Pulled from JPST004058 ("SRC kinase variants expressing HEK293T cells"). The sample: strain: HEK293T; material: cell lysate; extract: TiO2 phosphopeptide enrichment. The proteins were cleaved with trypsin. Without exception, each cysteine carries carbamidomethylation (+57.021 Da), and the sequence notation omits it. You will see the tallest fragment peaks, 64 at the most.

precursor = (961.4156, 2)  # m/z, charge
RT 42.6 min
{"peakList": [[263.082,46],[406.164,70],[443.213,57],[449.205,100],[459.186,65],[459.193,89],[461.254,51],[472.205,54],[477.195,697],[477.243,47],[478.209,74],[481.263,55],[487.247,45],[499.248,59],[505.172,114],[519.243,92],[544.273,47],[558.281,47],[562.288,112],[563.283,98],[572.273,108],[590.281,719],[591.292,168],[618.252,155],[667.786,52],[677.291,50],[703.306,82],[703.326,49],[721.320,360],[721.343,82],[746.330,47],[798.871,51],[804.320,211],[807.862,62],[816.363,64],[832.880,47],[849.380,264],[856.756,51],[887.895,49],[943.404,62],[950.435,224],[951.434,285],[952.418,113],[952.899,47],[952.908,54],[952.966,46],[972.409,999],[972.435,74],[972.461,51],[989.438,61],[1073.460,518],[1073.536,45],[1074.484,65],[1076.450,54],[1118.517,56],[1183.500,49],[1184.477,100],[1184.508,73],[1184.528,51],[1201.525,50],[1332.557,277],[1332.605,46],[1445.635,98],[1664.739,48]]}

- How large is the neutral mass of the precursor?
  A neutral mass of 1920.817 Da follows from (m/z − 1.00728) × 2.

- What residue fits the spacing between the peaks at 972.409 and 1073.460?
  A gap of 101.051 fits threonine (T), residue mass 101.048.

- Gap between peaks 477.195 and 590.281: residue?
  A gap of 113.086 fits leucine or isoleucine (L/I), residue mass 113.084.

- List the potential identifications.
  1. EEFAIMQTPAGELY(ph)DK | 99%

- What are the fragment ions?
  406.16: b3, 449.21: a4, 459.19: b4-18, 477.20: b4, 505.17: y3, 562.29: a5, 572.27: b5-18, 590.28: b5, 618.25: y4, 703.31: b6-18, 721.32: b6, 804.32: y6, 849.38: b7, 887.90: y15-18^2+, 950.44: b8, 952.42: precursor-18^2+, 952.91: precursor-17^2+, 972.41: y8, 1073.46: y9, 1118.52: b10, 1183.50: y10-18, 1184.48: y10-17, 1201.53: y10, 1332.56: y11, 1445.64: y12

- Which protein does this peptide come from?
  Stalled ribosome sensor GCN1 (GCN1, Q92616), residues 761 to 776.